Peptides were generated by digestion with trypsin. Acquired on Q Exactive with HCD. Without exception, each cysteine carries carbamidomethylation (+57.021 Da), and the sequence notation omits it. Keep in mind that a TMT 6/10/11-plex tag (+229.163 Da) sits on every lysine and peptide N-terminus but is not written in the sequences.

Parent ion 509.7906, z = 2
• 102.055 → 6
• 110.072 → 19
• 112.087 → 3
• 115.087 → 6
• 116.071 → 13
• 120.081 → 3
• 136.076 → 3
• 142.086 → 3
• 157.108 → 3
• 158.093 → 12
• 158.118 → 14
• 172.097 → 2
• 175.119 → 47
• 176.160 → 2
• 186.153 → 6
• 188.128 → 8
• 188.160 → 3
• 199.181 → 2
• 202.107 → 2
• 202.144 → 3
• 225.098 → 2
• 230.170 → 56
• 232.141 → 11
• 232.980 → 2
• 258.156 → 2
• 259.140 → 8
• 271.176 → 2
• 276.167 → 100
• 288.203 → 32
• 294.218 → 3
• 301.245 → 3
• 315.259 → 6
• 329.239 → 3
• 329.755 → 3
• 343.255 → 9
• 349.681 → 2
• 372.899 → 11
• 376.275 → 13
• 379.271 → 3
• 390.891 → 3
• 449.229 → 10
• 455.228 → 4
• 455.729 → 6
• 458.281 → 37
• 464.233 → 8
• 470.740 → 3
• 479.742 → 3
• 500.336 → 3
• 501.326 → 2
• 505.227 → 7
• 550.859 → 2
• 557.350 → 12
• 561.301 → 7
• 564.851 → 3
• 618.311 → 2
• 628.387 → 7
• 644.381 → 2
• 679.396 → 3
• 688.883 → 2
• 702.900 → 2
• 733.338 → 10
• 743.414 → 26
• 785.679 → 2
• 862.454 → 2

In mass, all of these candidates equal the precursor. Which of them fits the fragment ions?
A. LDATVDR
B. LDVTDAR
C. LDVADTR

C fits best.

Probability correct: 99%
Annotated peaks:
m/z 276.167: y(2)+
m/z 230.170: cleaved tag
m/z 175.119: y(1)+
m/z 458.281: b(2)+
m/z 743.414: b(5)+
m/z 557.350: b(3)+
m/z 158.093: y(1)-NH3+
m/z 343.255: b(1)+
m/z 259.140: y(2)-NH3+
m/z 628.387: b(4)+
m/z 561.301: y(5)+
m/z 315.259: a(1)+
m/z 112.087: R-NH3 immonium
m/z 157.108: y(1)-H2O+
m/z 258.156: y(2)-H2O+